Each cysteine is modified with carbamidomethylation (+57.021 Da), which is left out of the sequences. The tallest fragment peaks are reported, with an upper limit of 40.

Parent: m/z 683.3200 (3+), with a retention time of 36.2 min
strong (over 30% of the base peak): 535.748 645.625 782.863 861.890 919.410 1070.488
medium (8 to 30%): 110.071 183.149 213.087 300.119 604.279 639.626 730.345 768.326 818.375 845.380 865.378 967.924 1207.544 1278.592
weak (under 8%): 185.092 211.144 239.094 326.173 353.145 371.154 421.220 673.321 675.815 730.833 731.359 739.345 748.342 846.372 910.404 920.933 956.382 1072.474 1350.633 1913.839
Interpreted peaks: 730.345 [y6], 845.380 [y7], 1070.488 [y9], 535.748 [y9(2+)], 1207.544 [y10], 604.279 [y10(2+)], 1278.592 [y11], 739.345 [y13(2+)], 782.863 [y14(2+)], 818.375 [y15(2+)], 861.890 [y16(2+)], 919.410 [y17(2+)], 967.924 [y18(2+)], 645.625 [y18(3+)], 211.144 [b2], 326.173 [b3], 730.833 [y13-17(2+)], 910.404 [y17-18(2+)], 183.149 [a2], 185.092 [internal PD-28], 213.087 [internal PD], 300.119 [internal PDS], 371.154 [internal PDSA], 110.071 [immonium H]
Sequence: LPDSASQAAHPQDSAFSYR
Confidence: near certain
Modified residues: none; Chemical formula: C88H130N26O31; Calculated monoisotopic mass: 2046.9395 Da; Mass error: -0.7 ppm; Explained intensity: 84%; Bond coverage: 11 of 18; Source protein: GTPase-activating protein and VPS9 domain-containing protein 1 (GAPVD1, Q14C86); Position in protein: 1100-1118

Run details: The sample material stems from Homo sapiens. The data were collected using HCD fragmentation.